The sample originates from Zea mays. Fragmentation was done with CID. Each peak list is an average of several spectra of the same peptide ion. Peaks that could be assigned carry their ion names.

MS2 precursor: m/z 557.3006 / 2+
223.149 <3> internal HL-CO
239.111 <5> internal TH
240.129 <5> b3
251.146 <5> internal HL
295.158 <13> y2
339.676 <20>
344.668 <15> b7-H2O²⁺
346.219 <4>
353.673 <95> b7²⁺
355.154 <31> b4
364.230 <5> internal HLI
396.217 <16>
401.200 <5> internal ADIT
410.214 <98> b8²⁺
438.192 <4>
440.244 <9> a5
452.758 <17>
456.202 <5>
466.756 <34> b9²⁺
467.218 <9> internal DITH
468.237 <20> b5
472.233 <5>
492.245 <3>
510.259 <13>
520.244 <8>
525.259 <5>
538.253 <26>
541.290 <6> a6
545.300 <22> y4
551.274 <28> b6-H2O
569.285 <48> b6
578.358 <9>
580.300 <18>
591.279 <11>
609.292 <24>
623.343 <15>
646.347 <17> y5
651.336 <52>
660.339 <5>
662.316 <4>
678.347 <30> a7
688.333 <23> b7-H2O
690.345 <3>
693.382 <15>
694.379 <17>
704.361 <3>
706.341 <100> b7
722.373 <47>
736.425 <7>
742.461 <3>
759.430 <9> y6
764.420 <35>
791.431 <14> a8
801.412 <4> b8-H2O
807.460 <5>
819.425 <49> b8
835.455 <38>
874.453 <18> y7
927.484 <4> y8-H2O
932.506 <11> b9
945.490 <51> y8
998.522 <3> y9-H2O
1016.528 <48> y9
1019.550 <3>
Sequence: PAADITHLIY
Chance of being right: 0.99
Other candidates: n/a
Mods: none
Molecular formula: C52H80N12O15
Matched intensity: 66%
Bond coverage: 9 of 9